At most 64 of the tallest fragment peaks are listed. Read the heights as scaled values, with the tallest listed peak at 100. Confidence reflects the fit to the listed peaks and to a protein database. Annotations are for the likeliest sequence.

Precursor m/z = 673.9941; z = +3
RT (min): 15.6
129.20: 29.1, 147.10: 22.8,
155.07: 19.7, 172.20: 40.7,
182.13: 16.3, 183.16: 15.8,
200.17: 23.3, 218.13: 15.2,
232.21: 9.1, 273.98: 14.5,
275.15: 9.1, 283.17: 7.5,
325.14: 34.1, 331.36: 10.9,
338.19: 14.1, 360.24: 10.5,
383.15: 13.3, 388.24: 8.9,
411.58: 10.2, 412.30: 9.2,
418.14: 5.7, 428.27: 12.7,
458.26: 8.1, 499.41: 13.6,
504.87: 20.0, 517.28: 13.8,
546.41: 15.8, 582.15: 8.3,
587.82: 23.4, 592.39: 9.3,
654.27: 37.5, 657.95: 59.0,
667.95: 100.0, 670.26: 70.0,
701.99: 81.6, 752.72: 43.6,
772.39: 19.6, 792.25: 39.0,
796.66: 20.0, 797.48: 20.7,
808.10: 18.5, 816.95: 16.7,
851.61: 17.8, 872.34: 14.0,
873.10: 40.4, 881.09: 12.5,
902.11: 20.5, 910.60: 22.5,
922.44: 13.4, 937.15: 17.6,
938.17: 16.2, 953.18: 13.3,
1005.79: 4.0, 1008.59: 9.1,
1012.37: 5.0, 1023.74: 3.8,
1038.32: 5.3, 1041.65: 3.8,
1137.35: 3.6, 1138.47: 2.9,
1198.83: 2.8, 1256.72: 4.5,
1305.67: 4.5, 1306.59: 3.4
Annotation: {"y1-H2O+": 129.20, "y1+": 147.10, "y2-H2O+": 200.17, "y2+": 218.13, "a3+": 232.21, "y3+": 331.36, "a4+": 360.24, "y7++": 383.15, "b4+": 388.24, "y4+": 428.27, "y5+": 499.41, "y10++": 504.87, "b5+": 517.28, "y17+++": 587.82, "parent-H2O+++": 667.95, "y14++": 701.99, "y15++": 752.72, "b16++": 796.66, "y16-H2O++": 808.10, "y16++": 816.95, "y17++": 881.09, "b18++": 902.11, "y10+": 1008.59, "b10+": 1012.37, "y11+": 1137.35, "y11+ isotope": 1138.47, "y13+": 1305.67, "y13+ isotope": 1306.59}
Match: SGDKETPPAEGEGHEAPIAK (very strong)
Modifications: none
Molecular formula: C85H134N24O33
Calculated mass: 2018.9545 Da
Precursor error: +2.9 ppm
Explained intensity: 46%
Bond coverage: 13 of 19
Protein: SH3 and PX domain-containing protein 2A (SH3PXD2A, Q5TCZ1)
Location: 356-375
Species: Homo sapiens
Neutral mass: 2018.960 Da

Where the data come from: Organism: Homo sapiens. The sample: strain: MDA-MB-231; material: cell lysate; treatment: plated on fibrillar type I collagen; time: 90 min on collagen; extract: anti-GFP immunoprecipitation (GFP-Trap), on-bead digest. enzyme=trypsin. Instrument: Orbitrap Fusion, HCD. Fragment m/z values are accurate only to about 0.5.